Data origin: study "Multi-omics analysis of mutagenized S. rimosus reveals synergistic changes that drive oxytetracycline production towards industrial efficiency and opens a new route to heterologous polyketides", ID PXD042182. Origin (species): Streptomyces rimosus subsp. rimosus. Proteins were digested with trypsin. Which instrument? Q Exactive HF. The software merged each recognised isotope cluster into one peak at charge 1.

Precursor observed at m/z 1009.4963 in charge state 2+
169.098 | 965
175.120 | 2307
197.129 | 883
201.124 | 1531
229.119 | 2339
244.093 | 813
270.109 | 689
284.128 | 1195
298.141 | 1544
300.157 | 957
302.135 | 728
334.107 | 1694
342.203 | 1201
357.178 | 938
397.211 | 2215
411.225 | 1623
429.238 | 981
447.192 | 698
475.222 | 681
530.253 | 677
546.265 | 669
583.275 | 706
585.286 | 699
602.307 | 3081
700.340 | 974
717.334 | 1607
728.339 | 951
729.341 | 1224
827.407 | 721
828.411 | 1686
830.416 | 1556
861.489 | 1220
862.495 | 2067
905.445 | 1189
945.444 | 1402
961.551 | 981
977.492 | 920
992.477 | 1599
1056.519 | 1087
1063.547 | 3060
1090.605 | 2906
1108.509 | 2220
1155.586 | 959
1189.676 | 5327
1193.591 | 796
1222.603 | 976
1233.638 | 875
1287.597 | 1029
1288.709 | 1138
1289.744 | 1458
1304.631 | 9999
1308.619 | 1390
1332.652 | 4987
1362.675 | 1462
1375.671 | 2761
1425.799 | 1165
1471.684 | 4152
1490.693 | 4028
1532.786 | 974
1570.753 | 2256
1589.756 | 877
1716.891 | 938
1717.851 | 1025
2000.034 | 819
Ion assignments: [(1304.631, "y11"), (1490.693, "y13"), (602.307, "y5"), (1375.671, "y12"), (229.119, "b2"), (1108.509, "y9"), (411.225, "b4-H2O"), (717.334, "y6"), (830.416, "y7"), (201.124, "a2"), (945.444, "y8"), (342.203, "b3"), (1287.597, "y11-NH3"), (429.238, "b4"), (1589.756, "y14"), (302.135, "int SVD"), (585.286, "y5-NH3"), (475.222, "int PVYD")]
Best hit: LDLSVDAPVYDIDGFNHK (0.99)
Formula: C91H136N22O30 | Intensity explained: 36% | Order not shown by the fragments: L1-D2, P8-V9, G14-K18